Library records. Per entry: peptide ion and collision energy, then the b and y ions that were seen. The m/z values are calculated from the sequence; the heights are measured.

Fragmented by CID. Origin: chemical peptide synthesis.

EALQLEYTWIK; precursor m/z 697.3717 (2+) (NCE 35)
201.087;0.01 "b2"
260.197;0.06 "y2"
314.171;0.05 "b3"
420.219;0.01 "y6++"
442.230;0.09 "b4"
446.276;0.25 "y3"
476.761;0.01 "y7++"
540.790;0.11 "y8++"
547.324;0.40 "y4"
555.314;0.14 "b5"
597.332;0.37 "y9++"
632.850;0.02 "y10++"
684.356;0.07 "b6"
710.387;0.71 "y5"
839.430;1.00 "y6"
847.420;0.10 "b7"
948.467;0.10 "b8"
952.514;0.97 "y7"
1080.572;0.31 "y8"
1134.547;0.05 "b9"
1193.656;0.08 "y9"
1247.631;0.12 "b10"
1264.694;0.01 "y10"

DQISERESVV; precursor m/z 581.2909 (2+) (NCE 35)
217.155;0.04 "y2"
244.093;0.16 "b2"
295.169;0.01 "y5++"
304.187;0.01 "y3"
357.177;0.09 "b3"
365.180;0.01 "b6++"
403.206;0.01 "y7++"
429.701;0.01 "b7++"
433.229;0.02 "y4"
444.209;0.02 "b4"
459.748;0.02 "y8++"
473.217;0.05 "b8++"
522.751;1.00 "b9++"
589.330;0.05 "y5"
718.373;0.04 "y6"
729.353;0.04 "b6"
805.405;0.31 "y7"
858.395;0.06 "b7"
918.489;0.19 "y8"
945.427;0.14 "b8"
1044.496;0.12 "b9"
1046.548;0.01 "y9"

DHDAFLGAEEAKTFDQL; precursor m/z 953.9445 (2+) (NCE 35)
368.120;0.13 "b3"
375.187;0.02 "y3"
414.188;0.01 "b8++"
439.157;0.17 "b4"
476.243;0.01 "y8++"
522.256;0.04 "y4"
543.230;0.01 "b10++"
576.283;0.05 "y10++"
586.226;0.42 "b5"
623.304;0.13 "y5"
661.335;0.02 "y12++"
693.320;0.05 "b13++"
699.310;0.69 "b6"
751.398;0.29 "y6"
756.331;0.21 "b7"
766.854;0.08 "b14++"
770.388;0.02 "y14++"
822.436;1.00 "y7"
824.368;0.50 "b15++"
827.368;0.40 "b8"
888.397;0.77 "b16++"
896.431;0.28 "y16++"
956.411;0.04 "b9"
1080.521;0.26 "y9"
1085.453;0.33 "b10"
1151.558;0.20 "y10"
1156.491;0.41 "b11"
1208.579;0.91 "y11"
1284.585;0.28 "b12"
1321.663;0.43 "y12"
1385.633;0.08 "b13"
1468.732;0.24 "y13"
1532.702;0.14 "b14"
1539.769;0.14 "y14"
1647.729;0.22 "b15"
1654.796;0.13 "y15"

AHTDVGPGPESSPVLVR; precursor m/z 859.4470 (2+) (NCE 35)
274.187;0.02 "y2"
310.151;0.03 "b3"
368.175;0.01 "b8++"
387.271;0.03 "y3"
425.178;0.11 "b4"
481.222;0.02 "b10++"
486.340;0.01 "y4"
492.280;0.01 "y9++"
520.790;0.01 "y10++"
524.246;0.25 "b5"
568.254;0.01 "b12++"
569.317;0.05 "y11++"
581.268;0.24 "b6"
583.393;0.13 "y5"
597.828;0.03 "y12++"
647.362;0.02 "y13++"
666.315;0.01 "b14++"
670.425;0.06 "y6"
678.321;0.01 "b7"
704.875;0.01 "y14++"
722.857;0.01 "b15++"
735.342;0.06 "b8"
755.399;0.06 "y15++"
757.457;0.10 "y7"
772.391;0.01 "b16++"
823.928;0.08 "y16++"
886.499;0.01 "y8"
961.437;0.06 "b10"
983.552;0.16 "y9"
1040.573;0.07 "y10"
1048.469;0.03 "b11"
1135.501;0.05 "b12"
1137.626;0.76 "y11"
1194.648;1.00 "y12"
1293.716;0.19 "y13"
1331.623;0.04 "b14"
1408.743;0.15 "y14"
1444.707;0.02 "b15"
1509.791;0.18 "y15"
1543.775;0.07 "b16"

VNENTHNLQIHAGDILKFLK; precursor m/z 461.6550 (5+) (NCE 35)
147.113;0.03 "y1"
179.125;0.01 "y4+++"
204.136;0.01 "y3++"
214.119;0.24 "b2"
254.514;0.01 "y6+++"
260.197;0.02 "y2"
268.184;0.02 "y4++"
311.864;0.01 "y8+++"
324.726;0.01 "y5++"
335.543;0.01 "y9+++"
343.161;0.04 "b3"
348.159;0.07 "b6++"
381.229;0.01 "y10+++"
381.268;1.00 "y6++"
405.180;0.03 "b7++"
407.265;0.10 "y3"
418.924;0.03 "y11+++"
434.218;0.11 "b11+++"
438.781;0.03 "y7++"
461.610;0.01 "y12+++"
461.723;0.01 "b8++"
476.904;0.01 "b13+++"
499.305;0.10 "y13+++"
502.811;0.24 "y9++"
515.246;0.48 "b14+++"
525.752;0.13 "b9++"
535.360;0.17 "y4"
537.319;0.19 "y14+++"
558.252;0.04 "b5"
571.340;0.27 "y10++"
582.294;0.01 "b10++"
583.005;0.20 "y15+++"
616.688;0.16 "y16+++"
627.882;0.19 "y11++"
633.334;0.02 "b17+++"
654.702;0.38 "y17+++"
682.357;0.02 "b18+++"
686.342;0.01 "b12++"
691.911;0.07 "y12++"
695.311;0.04 "b6"
697.716;0.07 "y18+++"
714.853;0.13 "b13++"
735.731;0.01 "y19+++"
748.453;0.02 "y13++"
761.528;0.01 "y6"
772.366;0.06 "b14++"
805.475;0.02 "y14++"
809.354;0.01 "b7"
828.908;0.07 "b15++"
874.004;0.01 "y15++"
876.555;0.01 "y7"
885.450;0.02 "b16++"
922.438;0.01 "b8"
933.577;0.01 "y8"
949.498;0.01 "b17++"
1004.614;0.01 "y9"
1050.496;0.01 "b9"
1163.580;0.01 "b10"

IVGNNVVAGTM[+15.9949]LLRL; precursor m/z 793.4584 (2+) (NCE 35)
270.181;0.01 "b3"
288.203;0.17 "y2"
384.224;0.03 "b4"
401.287;0.07 "y3"
410.241;0.01 "y7++"
495.294;0.01 "y9++"
498.267;0.05 "b5"
514.371;0.08 "y4"
597.336;0.21 "b6"
601.850;0.01 "y11++"
658.871;0.01 "y12++"
661.407;0.13 "y5"
687.382;0.09 "y13++"
696.404;0.20 "b7"
727.911;0.52 "b14++"
736.916;0.10 "y14++"
762.454;0.11 "y6"
767.441;0.14 "b8"
819.476;0.65 "y7"
824.462;0.02 "b9"
890.513;0.97 "y8"
925.510;0.07 "b10"
989.581;1.00 "y9"
1072.546;0.03 "b11"
1088.650;0.16 "y10"
1185.630;0.05 "b12"
1202.693;0.08 "y11"
1298.714;0.18 "b13"
1316.735;0.02 "y12"
1373.757;0.13 "y13"
1454.815;0.01 "b14"
1472.825;0.01 "y14"

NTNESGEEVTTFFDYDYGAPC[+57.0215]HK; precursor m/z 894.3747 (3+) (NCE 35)
271.131;0.02 "y4++"
284.172;0.03 "y2"
306.650;0.03 "y5++"
330.141;0.05 "b3"
335.160;0.03 "y6++"
416.692;0.21 "y7++"
444.202;0.08 "y3"
459.183;0.33 "b4"
474.206;0.06 "y8++"
541.255;0.61 "y4"
546.215;0.12 "b5"
555.737;0.30 "y9++"
603.237;0.17 "b6"
612.292;0.18 "y5"
613.251;0.13 "y10++"
669.314;0.22 "y6"
686.785;0.14 "y11++"
732.279;0.20 "b7"
760.319;0.32 "y12++"
810.843;0.33 "y13++"
832.377;0.29 "y7"
861.367;1.00 "y14++"
910.901;0.64 "y15++"
947.404;0.13 "y8"
960.391;0.06 "b9"
1039.944;0.62 "y17++"
1061.438;0.12 "b10"
1110.467;0.16 "y9"
1225.494;0.53 "y10"
1268.006;0.10 "b22++"
1284.037;0.04 "y22++"
1309.554;0.03 "b12"
1372.563;0.11 "y11"
1519.631;0.03 "y12"
1571.650;0.04 "b14"
1721.726;0.03 "y14"
1849.740;0.01 "b16"

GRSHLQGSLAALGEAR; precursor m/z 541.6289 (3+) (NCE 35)
175.119;0.02 "y1"
188.103;0.01 "y3++"
214.130;0.01 "b2"
219.614;0.01 "b4++"
246.156;0.16 "y2"
273.156;0.02 "y5++"
276.156;0.02 "b5++"
301.162;0.01 "b3"
308.674;0.01 "y6++"
340.185;0.17 "b6++"
344.193;0.01 "y7++"
368.696;0.05 "b7++"
375.199;0.07 "y3"
412.212;0.21 "b8++"
432.220;0.70 "y4"
438.221;0.09 "b4"
444.251;0.01 "y9++"
468.754;0.24 "b9++"
472.762;0.03 "y10++"
504.273;0.80 "b10++"
536.791;0.01 "y11++"
539.791;0.01 "b11++"
545.304;0.03 "y5"
551.305;0.07 "b5"
593.333;0.03 "y12++"
596.333;1.00 "b12++"
616.341;0.43 "y6"
624.844;0.16 "b13++"
679.363;0.04 "b6"
687.378;0.47 "y7"
689.365;0.17 "b14++"
705.378;0.01 "y14++"
724.884;0.03 "b15++"
736.385;0.01 "b7"
783.429;0.01 "y15++"
800.462;0.08 "y8"
823.417;0.03 "b8"
887.495;0.02 "y9"
936.501;0.03 "b9"
944.516;0.10 "y10"
1007.538;0.01 "b10"
1072.575;0.01 "y11"
1078.575;0.02 "b11"
1191.659;0.01 "b12"
1248.681;0.01 "b13"

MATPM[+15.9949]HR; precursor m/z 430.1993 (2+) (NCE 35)
175.119;0.18 "y1"
203.085;0.17 "b2"
278.637;0.19 "y4++"
304.133;0.32 "b3"
312.178;0.08 "y2"
329.160;0.75 "y5++"
343.143;0.05 "b6++"
364.679;0.11 "y6++"
401.185;0.05 "b4"
459.213;0.03 "y3"
548.221;0.05 "b5"
556.266;1.00 "y4"
657.314;0.35 "y5"
685.280;0.07 "b6"
728.351;0.16 "y6"

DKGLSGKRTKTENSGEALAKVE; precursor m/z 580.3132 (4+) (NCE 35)
244.129;0.02 "b2"
247.129;0.07 "y2"
251.137;0.01 "b5++"
280.176;0.04 "y5++"
281.500;0.01 "b8+++"
301.151;0.01 "b3"
315.695;0.03 "y6++"
375.224;0.05 "y3"
380.216;0.01 "y7++"
391.563;0.01 "b11+++"
414.235;0.02 "b4"
421.746;0.02 "b8++"
434.577;0.02 "b12+++"
446.261;0.23 "y4"
452.243;0.03 "y9++"
459.240;0.01 "y13+++"
501.267;0.01 "b5"
501.602;0.12 "b14+++"
509.264;0.07 "y10++"
520.609;0.12 "b15+++"
559.345;0.31 "y5"
563.624;0.54 "b16+++"
573.786;0.18 "y11++"
586.841;0.02 "b11++"
587.303;0.02 "b17+++"
587.655;0.02 "y16+++"
606.662;0.01 "y17+++"
624.309;0.02 "y12++"
624.997;0.26 "b18+++"
630.382;0.24 "y6"
635.673;0.05 "y18+++"
648.676;0.15 "b19+++"
651.362;0.05 "b12++"
673.367;0.10 "y19+++"
686.383;0.26 "b7"
691.375;1.00 "b20+++"
692.375;0.78 "y20+++"
708.384;0.03 "b13++"
724.397;0.35 "b21+++"
735.073;0.03 "y21+++"
738.881;0.04 "y14++"
751.900;0.05 "b14++"
759.425;0.07 "y7"
780.410;0.04 "b15++"
816.446;0.05 "y8"
842.484;0.01 "b8"
844.932;0.18 "b16++"
880.450;0.16 "b17++"
880.979;0.16 "y16++"
903.478;0.01 "y9"
909.489;0.01 "y17++"
936.992;0.05 "b18++"
943.532;0.01 "b9"
972.511;0.17 "b19++"
1009.547;0.01 "y19++"
1017.521;0.01 "y10"
1036.558;0.01 "b20++"
1038.058;0.01 "y20++"
1146.564;0.01 "y11"

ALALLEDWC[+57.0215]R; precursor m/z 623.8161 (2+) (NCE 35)
175.119;0.01 "y1"
185.128;0.05 "b2"
256.166;0.23 "b3"
335.150;0.15 "y2"
369.250;0.33 "b4"
439.695;0.04 "y6++"
482.334;0.38 "b5"
496.237;0.05 "y7++"
521.229;0.18 "y3"
531.755;0.31 "y8++"
588.298;0.02 "y9++"
611.376;0.23 "b6"
636.256;0.46 "y4"
726.403;0.12 "b7"
765.298;1.00 "y5"
878.383;0.71 "y6"
912.483;0.11 "b8"
991.467;0.21 "y7"
1062.504;0.19 "y8"
1072.513;0.11 "b9"
1175.588;0.01 "y9"

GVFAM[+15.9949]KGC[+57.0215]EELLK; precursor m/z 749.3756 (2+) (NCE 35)
260.197;0.10 "y2"
304.166;0.11 "b3"
354.181;0.03 "b7++"
373.281;0.14 "y3"
375.203;0.11 "b4"
396.202;0.01 "y6++"
434.196;0.01 "b8++"
488.760;0.04 "y8++"
498.717;0.02 "b9++"
502.324;0.21 "y4"
522.238;0.16 "b5"
562.278;0.12 "y9++"
563.239;0.13 "b10++"
597.797;0.30 "y10++"
619.781;0.15 "b11++"
631.366;0.05 "y5"
650.333;0.08 "b6"
671.331;0.89 "y11++"
676.323;0.07 "b12++"
707.354;0.07 "b7"
720.865;0.09 "y12++"
791.397;0.09 "y6"
848.418;1.00 "y7"
867.385;0.04 "b8"
976.513;0.41 "y8"
996.428;0.15 "b9"
1123.549;0.21 "y9"
1125.470;0.16 "b10"
1194.586;0.10 "y10"
1238.554;0.22 "b11"
1341.654;0.03 "y11"
1351.638;0.25 "b12"